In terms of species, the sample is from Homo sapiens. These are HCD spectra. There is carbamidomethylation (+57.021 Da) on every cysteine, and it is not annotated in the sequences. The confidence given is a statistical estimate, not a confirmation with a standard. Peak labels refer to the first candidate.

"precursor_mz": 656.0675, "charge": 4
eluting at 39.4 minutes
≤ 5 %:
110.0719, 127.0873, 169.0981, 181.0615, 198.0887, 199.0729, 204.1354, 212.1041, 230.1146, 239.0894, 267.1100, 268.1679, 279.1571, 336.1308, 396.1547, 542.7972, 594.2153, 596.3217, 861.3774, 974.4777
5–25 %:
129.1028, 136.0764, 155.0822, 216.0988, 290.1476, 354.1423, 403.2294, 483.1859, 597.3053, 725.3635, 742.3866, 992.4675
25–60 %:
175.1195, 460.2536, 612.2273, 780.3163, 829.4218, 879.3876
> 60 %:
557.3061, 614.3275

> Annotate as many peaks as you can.
y1 = 175.1195, y2 = 290.1476, y3 = 403.2294, y4 = 460.2536, y5 = 557.3061, y5^2+ = 279.1571, y6 = 614.3275, y7 = 742.3866, y8 = 829.4218, b3 = 354.1423, b4 = 483.1859, b5 = 612.2273, b7 = 780.3163, b8 = 879.3876, b9 = 992.4675, y6-18 = 596.3217, y6-17 = 597.3053, y7-17 = 725.3635, b2-18 = 199.0729, b3-18 = 336.1308, b5-18 = 594.2153, b8-18 = 861.3774, internal GP-28 = 127.0873, internal GP = 155.0822, internal PA = 169.0981, internal QS-18 = 198.0887, internal GPG = 212.1041, internal QS = 216.0988, internal TQ = 230.1146, internal HE = 267.1100, internal PAV = 268.1679, internal HEE = 396.1547, H immonium = 110.0719

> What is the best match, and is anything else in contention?
1. TDHEEPAVLKEEQGTQSQGPGLDR: near certain, 99%